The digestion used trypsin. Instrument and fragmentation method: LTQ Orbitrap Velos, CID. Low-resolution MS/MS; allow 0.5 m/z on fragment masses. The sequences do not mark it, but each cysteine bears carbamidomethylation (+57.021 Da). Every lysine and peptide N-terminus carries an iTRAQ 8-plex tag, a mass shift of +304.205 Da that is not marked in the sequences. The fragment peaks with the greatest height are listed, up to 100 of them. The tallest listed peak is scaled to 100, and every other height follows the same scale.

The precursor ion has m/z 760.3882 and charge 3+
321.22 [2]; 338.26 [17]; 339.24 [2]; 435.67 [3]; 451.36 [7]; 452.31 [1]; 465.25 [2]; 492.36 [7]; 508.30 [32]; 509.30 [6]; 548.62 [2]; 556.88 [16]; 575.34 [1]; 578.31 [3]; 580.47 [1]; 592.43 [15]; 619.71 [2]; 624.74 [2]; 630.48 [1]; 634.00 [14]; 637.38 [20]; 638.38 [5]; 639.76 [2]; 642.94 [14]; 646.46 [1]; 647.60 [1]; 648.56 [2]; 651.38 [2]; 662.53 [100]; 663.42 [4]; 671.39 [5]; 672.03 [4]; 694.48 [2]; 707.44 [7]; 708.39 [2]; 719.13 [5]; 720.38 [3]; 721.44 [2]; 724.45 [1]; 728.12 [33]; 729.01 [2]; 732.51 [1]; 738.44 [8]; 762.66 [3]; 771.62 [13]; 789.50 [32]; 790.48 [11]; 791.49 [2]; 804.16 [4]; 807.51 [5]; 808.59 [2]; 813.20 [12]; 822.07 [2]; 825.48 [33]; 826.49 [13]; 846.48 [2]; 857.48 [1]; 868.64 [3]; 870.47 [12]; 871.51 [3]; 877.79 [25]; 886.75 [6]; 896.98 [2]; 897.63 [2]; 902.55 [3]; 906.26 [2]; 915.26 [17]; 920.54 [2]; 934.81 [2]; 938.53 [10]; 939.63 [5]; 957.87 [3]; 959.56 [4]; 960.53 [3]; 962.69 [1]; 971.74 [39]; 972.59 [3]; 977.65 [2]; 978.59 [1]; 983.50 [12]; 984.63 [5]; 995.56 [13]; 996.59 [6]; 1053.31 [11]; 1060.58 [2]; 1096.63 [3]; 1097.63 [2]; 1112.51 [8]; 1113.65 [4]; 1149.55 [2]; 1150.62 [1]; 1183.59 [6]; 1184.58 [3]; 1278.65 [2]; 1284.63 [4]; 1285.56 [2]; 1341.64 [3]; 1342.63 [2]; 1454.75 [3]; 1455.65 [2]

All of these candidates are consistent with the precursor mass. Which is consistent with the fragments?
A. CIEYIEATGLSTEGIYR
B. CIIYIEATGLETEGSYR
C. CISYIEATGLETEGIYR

The peptide is CIEYIEATGLSTEGIYR (A). Count of matched b and y ions: 21 for A, 8 for B and 8 for C.

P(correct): 0.99
Fragment annotation:
mz,ion
338.26,y2
451.36,y3
508.30,y4
637.38,y5
738.44,y6
825.48,y7
938.53,y8
995.56,y9
1096.63,y10
578.31,b2
707.44,b3
870.47,b4
983.50,b5
1112.51,b6
556.88,b6²⁺
1183.59,b7
592.43,b7²⁺
1284.63,b8
642.94,b8²⁺
1341.64,b9
671.39,b9²⁺
1454.75,b10
728.12,b10²⁺
771.62,b11²⁺
915.26,b14²⁺
971.74,b15²⁺
1053.31,b16²⁺
720.38,y6-H2O
807.51,y7-H2O
634.00,b8-H2O²⁺
662.53,b9-H2O²⁺
813.20,b12-H2O²⁺
452.31,y3 M+1
509.30,y4 M+1
638.38,y5 M+1
708.39,b3 M+1
721.44,y6-H2O M+1
808.59,y7-H2O M+1
826.49,y7 M+1
871.51,b4 M+1
939.63,y8 M+1
984.63,b5 M+1
996.59,y9 M+1
1097.63,y10 M+1
1113.65,b6 M+1
1184.58,b7 M+1
1285.56,b8 M+1
1342.63,b9 M+1
1455.65,b10 M+1